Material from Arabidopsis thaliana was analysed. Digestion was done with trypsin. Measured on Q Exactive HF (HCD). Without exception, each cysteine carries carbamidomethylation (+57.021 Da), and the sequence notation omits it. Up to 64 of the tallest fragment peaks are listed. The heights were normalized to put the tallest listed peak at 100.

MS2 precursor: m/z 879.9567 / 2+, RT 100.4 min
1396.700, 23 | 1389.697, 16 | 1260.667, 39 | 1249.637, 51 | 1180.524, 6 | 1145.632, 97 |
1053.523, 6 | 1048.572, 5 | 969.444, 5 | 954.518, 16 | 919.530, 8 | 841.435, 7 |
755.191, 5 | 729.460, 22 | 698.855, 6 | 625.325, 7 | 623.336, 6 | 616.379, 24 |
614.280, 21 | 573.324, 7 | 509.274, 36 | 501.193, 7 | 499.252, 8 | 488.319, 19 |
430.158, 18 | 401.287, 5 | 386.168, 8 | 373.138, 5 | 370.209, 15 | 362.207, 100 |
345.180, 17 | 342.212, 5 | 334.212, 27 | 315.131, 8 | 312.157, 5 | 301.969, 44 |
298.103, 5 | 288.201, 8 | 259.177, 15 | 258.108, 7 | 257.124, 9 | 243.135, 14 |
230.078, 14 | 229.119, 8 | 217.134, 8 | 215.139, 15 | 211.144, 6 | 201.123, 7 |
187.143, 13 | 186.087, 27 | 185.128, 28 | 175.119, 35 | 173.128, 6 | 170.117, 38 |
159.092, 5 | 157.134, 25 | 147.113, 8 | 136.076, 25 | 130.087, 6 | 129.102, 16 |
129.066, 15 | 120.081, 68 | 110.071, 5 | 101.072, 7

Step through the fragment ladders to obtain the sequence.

The precursor sits at m/z 879.9567 with charge 2+, so the neutral mass is 1757.899 Da.

The y ladder begins at 19.018 (water plus a proton) and is read from the C-terminus:
y1 175.119: +156.101 = R
y2 288.201: +113.082 = L/I
y3 401.287: +113.086 = L/I
y4 488.319: +87.032 = S
y5 616.379: +128.060 = Q
y6 729.460: +113.081 = L/I
y7 919.530: +190.070 = W(+3.99)
y8 1048.572: +129.042 = E
y9 1145.632: +97.060 = P
y10 1260.667: +115.035 = D
y11 1389.697: +129.030 = E
Spacing between the final y ion and MH+: 369.21 = residues not identified by this step

b series, read from the N-terminus, starting from a proton (1.007):
b2 185.128: +184.121 = possibly A + L/I
b4 370.209: +185.081 = possibly A + N, or G + Q
b5 499.252: +129.043 = E
b6 614.280: +115.028 = D

Putting the steps together: [184.121][185.081]EDPEW[+3.9949]LQSLLR. This is not a full sequence. L = Leu or Ile.

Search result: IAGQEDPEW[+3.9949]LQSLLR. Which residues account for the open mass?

Gap 184.121 -> IA (184.121)
Gap 185.081 -> GQ (185.080)
Its calculated mass is 1757.895 Da, and the precursor gives 1757.899.

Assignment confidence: 90%
Assigned peaks:
* 1145.632 = y9
* 1260.667 = y10
* 175.119 = y1
* 185.128 = b2
* 157.134 = a2
* 616.379 = y5
* 729.460 = y6
* 614.280 = b6
* 488.319 = y4
* 430.158 = GQED internal
* 1389.697 = y11
* 370.209 = b4
* 257.124 = AGQ internal
* 315.131 = GQE internal
* 919.530 = y7
* 386.168 = AGQE internal
* 499.252 = b5
* 288.201 = y2
* 101.072 = Q immonium
* 573.324 = y9 2+
* 401.287 = y3
* 342.212 = a4
* 159.092 = W immonium
* 373.138 = QED internal
* 1048.572 = y8